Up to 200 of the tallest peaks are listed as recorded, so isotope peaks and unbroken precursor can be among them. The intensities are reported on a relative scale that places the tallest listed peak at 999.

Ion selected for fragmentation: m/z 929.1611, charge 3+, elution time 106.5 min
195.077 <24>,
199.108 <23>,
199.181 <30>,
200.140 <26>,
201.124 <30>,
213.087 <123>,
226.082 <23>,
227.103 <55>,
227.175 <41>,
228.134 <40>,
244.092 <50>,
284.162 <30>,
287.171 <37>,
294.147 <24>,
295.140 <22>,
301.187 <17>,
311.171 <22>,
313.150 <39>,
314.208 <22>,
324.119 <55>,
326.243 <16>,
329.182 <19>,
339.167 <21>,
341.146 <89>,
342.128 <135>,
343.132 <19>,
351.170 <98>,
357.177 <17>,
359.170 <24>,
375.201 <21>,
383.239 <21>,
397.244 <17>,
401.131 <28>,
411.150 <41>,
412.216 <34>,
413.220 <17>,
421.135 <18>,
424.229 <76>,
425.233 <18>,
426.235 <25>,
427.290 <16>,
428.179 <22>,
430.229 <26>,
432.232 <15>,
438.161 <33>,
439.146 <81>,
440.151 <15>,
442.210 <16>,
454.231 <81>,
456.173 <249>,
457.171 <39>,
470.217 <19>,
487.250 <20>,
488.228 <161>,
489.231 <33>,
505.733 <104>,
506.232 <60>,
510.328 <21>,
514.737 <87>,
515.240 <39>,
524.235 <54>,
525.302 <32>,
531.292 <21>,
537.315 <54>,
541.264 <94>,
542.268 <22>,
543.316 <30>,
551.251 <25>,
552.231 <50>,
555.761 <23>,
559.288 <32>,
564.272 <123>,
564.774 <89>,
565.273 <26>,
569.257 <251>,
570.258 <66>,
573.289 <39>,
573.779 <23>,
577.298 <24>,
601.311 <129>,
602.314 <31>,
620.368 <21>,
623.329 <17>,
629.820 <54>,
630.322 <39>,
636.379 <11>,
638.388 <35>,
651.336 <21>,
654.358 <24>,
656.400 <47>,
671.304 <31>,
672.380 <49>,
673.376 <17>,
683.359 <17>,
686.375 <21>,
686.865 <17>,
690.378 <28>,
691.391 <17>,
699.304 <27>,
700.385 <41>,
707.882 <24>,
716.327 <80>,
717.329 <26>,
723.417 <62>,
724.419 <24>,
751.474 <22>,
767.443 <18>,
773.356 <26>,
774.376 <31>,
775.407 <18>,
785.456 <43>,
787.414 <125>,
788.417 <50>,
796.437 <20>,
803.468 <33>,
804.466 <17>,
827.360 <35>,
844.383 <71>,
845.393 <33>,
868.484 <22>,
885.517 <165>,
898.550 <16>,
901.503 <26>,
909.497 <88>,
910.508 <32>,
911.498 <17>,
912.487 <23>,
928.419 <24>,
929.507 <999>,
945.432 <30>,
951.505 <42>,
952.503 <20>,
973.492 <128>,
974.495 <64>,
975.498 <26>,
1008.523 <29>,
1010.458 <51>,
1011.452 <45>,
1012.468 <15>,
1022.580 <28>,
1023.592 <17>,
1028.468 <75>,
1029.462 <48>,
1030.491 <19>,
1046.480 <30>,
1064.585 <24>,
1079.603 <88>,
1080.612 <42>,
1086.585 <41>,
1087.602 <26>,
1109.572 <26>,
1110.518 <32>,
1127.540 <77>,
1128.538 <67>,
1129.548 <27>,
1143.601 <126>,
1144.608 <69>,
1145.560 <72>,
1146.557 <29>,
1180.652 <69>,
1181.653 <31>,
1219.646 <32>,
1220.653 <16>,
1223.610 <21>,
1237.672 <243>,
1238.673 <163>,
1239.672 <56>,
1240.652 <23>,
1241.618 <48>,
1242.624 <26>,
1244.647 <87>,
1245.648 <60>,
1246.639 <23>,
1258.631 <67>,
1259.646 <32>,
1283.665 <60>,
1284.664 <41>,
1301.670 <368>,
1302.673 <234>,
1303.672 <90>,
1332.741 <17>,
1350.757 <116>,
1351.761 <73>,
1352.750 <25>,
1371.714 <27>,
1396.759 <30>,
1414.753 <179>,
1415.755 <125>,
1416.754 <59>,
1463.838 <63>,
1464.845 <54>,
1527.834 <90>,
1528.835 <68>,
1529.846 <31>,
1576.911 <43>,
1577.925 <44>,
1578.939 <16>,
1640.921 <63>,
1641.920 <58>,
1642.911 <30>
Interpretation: DPENLFGATTVLLIGTGLWSVLHGM[Oxidation]K (98%)
Explained intensity: 65%; Protein: Glutathione transferase (PTTT1_LOCUS31207, A0A8J9SZB9); Location: 26-51; Residues whose order the peaks leave open: D1-P2, G7-A8, M25-K26
Interpreted peaks: 195.077 -> b2-H2O; 199.108 -> int. PE-CO; 199.181 -> int. LL-CO; 200.140 -> int. NL-CO; 201.124 -> int. TV; 213.087 -> b2; 226.082 -> int. EN-H2O; 227.103 -> int. PE; 227.175 -> int. LL; 228.134 -> int. NL; 244.092 -> int. EN; 287.171 -> y3-CH4SO; 294.147 -> y2; 314.208 -> int. TVL; 324.119 -> b3-H2O; 326.243 -> int. VLL; 329.182 -> int. IGTG; 339.167 -> int. ENL-H2O; 341.146 -> int. PEN; 342.128 -> b3; 343.132 -> b3 isotope; 351.170 -> y3; 357.177 -> int. ENL; 375.201 -> int. NLF; 424.229 -> y4-CH4SO; 425.233 -> y4-CH4SO isotope; 427.290 -> int. TVLL; 428.179 -> a4; 438.161 -> b4-H2O; 439.146 -> b4-NH3; 440.151 -> b4-NH3 isotope; 454.231 -> int. PENL; 456.173 -> b4; 470.217 -> y4-H2O; 487.250 -> y8^2+; 488.228 -> y4; 489.231 -> y4 isotope; 537.315 -> y5-CH4SO; 541.264 -> a5; 542.268 -> a5 isotope; 551.251 -> b5-H2O; 552.231 -> b5-NH3; 569.257 -> b5; 570.258 -> b5 isotope; 601.311 -> y5; 602.314 -> y5 isotope; 636.379 -> y6-CH4SO; 651.336 -> y12^2+; 683.359 -> y6-NH3; 699.304 -> b6-NH3; 700.385 -> y6; 707.882 -> y13^2+; 716.327 -> b6; 717.329 -> b6 isotope; 723.417 -> y7-CH4SO; 724.419 -> y7-CH4SO isotope; 787.414 -> y7; 788.417 -> y7 isotope; 827.360 -> b8-NH3; 844.383 -> b8; 845.393 -> b8 isotope; 909.497 -> y8-CH4SO; 910.508 -> y8-CH4SO isotope; 945.432 -> b9; 973.492 -> y8; 974.495 -> y8 isotope; 975.498 -> y8 2nd isotope; 1022.580 -> y9-CH4SO; 1023.592 -> y9-CH4SO isotope; 1028.468 -> b10-H2O; 1029.462 -> b10-H2O isotope; 1046.480 -> b10; 1079.603 -> y10-CH4SO; 1080.612 -> y10-CH4SO isotope; 1086.585 -> y9; 1127.540 -> b11-H2O; 1128.538 -> b11-H2O isotope; 1129.548 -> b11-H2O 2nd isotope; 1143.601 -> y10; 1144.608 -> y10 isotope; 1145.560 -> b11; 1146.557 -> b11 isotope; 1180.652 -> y11-CH4SO; 1181.653 -> y11-CH4SO isotope; 1237.672 -> y12-CH4SO; 1238.673 -> y12-CH4SO isotope; 1239.672 -> y12-CH4SO 2nd isotope; 1241.618 -> b12-NH3; 1242.624 -> b12-NH3 isotope; 1244.647 -> y11; 1245.648 -> y11 isotope; 1258.631 -> b12; 1283.665 -> y12-H2O; 1284.664 -> y12-H2O isotope; 1301.670 -> y12; 1302.673 -> y12 isotope; 1303.672 -> y12 2nd isotope; 1350.757 -> y13-CH4SO; 1351.761 -> y13-CH4SO isotope; 1371.714 -> b13; 1414.753 -> y13; 1415.755 -> y13 isotope; 1416.754 -> y13 2nd isotope; 1463.838 -> y14-CH4SO; 1464.845 -> y14-CH4SO isotope; 1527.834 -> y14; 1528.835 -> y14 isotope; 1529.846 -> y14 2nd isotope; 1640.921 -> y15; 1641.920 -> y15 isotope; 1642.911 -> y15 2nd isotope

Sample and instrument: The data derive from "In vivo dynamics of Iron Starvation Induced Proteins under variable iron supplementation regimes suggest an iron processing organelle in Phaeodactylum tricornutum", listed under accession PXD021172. Source species: Phaeodactylum tricornutum. Conditions of this sample: material: cells. The protease used was trypsin. MS used: Q Exactive Plus.